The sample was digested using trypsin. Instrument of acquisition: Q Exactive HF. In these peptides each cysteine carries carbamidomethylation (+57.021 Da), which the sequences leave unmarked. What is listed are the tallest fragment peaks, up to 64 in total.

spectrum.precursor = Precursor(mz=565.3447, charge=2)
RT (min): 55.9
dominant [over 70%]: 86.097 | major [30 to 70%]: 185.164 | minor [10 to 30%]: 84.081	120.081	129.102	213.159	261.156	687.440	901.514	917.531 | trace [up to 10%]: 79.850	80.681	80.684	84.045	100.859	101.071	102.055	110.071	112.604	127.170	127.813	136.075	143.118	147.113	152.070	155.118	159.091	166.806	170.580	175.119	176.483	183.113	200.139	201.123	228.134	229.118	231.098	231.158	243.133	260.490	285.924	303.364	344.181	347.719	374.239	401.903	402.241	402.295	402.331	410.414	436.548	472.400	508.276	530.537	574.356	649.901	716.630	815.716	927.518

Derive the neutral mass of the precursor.
1128.675 Da = 2 × (m/z − 1.00728).

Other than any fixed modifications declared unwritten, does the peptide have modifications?
No.

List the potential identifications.
  VLTELSILNK, confident, 99%

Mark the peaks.
147.11 = y(1) +K; 261.16 = y(2) +N; 374.24 = y(3) +L; 574.36 = y(5) +SI; 687.44 = y(6) +L; 917.53 = y(8) +TE; 213.16 = b(2) +VL; 129.10 = y(1)-H2O; 185.16 = a(2); 183.11 = internal-LS-H2O; 200.14 = internal-LN-CO; 201.12 = internal-LS; 228.13 = internal-LN; 231.10 = internal-TE; 243.13 = internal-EL; 344.18 = internal-LTE; 84.05 = imm. E-H2O; 84.08 = imm. K-NH3; 86.10 = imm. L/I; 102.06 = imm. E

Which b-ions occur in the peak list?
b2.

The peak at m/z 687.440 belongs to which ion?
It is y(6) at m/z 687.440: the last 6 residues (LSILNK), charge 1+.

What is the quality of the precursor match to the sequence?
Since the calculated m/z is 565.3450, the error works out to -0.5 ppm.

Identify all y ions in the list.
y1, y2, y3, y5, y6 and y8.